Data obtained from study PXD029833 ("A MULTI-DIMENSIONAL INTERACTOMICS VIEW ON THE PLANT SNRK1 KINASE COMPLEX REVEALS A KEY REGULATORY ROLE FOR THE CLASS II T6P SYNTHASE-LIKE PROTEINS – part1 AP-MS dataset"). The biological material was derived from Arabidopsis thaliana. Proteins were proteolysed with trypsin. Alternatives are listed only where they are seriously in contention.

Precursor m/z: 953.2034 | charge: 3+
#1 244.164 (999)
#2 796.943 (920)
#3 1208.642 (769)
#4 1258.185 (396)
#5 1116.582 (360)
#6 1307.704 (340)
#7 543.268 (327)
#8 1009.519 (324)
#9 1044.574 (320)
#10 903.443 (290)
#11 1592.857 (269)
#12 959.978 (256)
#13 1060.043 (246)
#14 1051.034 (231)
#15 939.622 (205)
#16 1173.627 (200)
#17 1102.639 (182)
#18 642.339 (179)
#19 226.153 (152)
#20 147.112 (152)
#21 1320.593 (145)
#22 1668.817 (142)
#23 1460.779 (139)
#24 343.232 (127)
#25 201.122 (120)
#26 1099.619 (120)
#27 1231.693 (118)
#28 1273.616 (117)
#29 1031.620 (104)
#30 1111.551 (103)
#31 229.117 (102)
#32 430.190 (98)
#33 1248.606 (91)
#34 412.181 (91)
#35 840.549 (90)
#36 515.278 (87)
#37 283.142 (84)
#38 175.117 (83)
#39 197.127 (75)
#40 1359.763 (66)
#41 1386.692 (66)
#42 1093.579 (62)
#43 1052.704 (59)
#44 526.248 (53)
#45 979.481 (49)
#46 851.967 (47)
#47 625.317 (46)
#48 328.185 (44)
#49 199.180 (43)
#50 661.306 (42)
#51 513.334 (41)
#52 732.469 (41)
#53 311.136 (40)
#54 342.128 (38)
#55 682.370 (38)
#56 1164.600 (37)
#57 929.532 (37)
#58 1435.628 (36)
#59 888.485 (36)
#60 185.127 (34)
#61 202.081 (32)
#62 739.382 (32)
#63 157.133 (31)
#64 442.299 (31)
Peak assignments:
* 147.112 = y1 +K
* 244.164 = y2 +P
* 343.232 = y3 +V
* 442.299 = y4 +V
* 513.334 = y5 +A
* 840.549 = y8 +TLL
* 939.622 = y9 +V
* 1052.704 = y10 +L
* 1044.574 = y19 2+
* 229.117 = b2 +DL
* 430.190 = b4 +SN
* 543.268 = b5 +L
* 642.339 = b6 +V
* 1111.551 = b10
* 1668.817 = b15
* 903.443 = b16 2+ +H
* 959.978 = b17 2+ +L
* 1009.519 = b18 2+ +V
* 1060.043 = b19 2+ +T
* 1116.582 = b20 2+ +L
* 1208.642 = b22 2+ +LA
* 1258.185 = b23 2+ +V
* 1307.704 = b24 2+ +V
* 226.153 = y2-H2O
* 1099.619 = y20-H2O 2+
* 412.181 = b4-H2O
* 526.248 = b5-NH3
* 625.317 = b6-NH3
* 1051.034 = b19-H2O 2+
* 1164.600 = b21-NH3 2+
* 201.122 = a2
* 515.278 = a5
* 157.133 = int(LA-CO)
* 185.127 = int(LA)
* 197.127 = int(VP)
* 202.081 = int(SN)
* 328.185 = int(DIV)
* 342.128 = int(PED)
Best candidate: DLSNLVKPEDIVESEHLVTLLAVVPK
Confidence: 0.99
Molecular formula: C129H217N31O41 | Share of listed intensity explained: 70% | Bond coverage: 17 of 25 | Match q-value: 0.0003 | Stretches of unproven order: D1-L2, S3-N4, P8-D10, I11-E15